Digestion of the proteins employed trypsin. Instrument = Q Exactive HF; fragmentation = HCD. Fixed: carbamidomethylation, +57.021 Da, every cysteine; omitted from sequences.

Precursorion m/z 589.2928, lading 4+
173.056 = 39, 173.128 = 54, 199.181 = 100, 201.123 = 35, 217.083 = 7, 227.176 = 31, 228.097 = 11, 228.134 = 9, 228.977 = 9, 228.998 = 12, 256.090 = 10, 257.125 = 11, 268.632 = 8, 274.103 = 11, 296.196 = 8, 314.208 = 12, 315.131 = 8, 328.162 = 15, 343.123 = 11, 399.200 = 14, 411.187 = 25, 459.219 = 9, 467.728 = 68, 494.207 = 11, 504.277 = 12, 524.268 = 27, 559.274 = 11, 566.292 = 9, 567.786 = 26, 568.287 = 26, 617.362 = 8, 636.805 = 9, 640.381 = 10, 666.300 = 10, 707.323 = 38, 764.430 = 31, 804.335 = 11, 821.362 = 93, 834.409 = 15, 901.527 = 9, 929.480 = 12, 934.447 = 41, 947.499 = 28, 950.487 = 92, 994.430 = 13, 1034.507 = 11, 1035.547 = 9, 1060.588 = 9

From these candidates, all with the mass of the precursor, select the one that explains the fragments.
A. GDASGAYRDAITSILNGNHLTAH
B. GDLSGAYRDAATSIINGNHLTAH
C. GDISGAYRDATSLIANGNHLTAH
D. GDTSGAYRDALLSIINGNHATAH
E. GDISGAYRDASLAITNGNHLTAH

D = GDTSGAYRDALLSIINGNHATAH.

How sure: confident, 99%
Annotation:
- 328.162: y3
- 399.200: y4
- 268.632: y5++
- 707.323: y7
- 821.362: y8
- 411.187: y8++
- 934.447: y9
- 467.728: y9++
- 524.268: y10++
- 567.786: y11++
- 173.056: b2
- 274.103: b3
- 994.430: b10
- 804.335: y8-NH3
- 459.219: y9-NH3++
- 559.274: y11-NH3++
- 256.090: b3-H2O
- 343.123: b4-H2O
- 173.128: int. LS-CO
- 199.181: int. LL-CO
- 201.123: int. LS
- 217.083: int. DT
- 227.176: int. LL
- 228.134: int. IN
- 296.196: int. LLS-H2O
- 314.208: int. LLS
- 568.287: y11++ 13C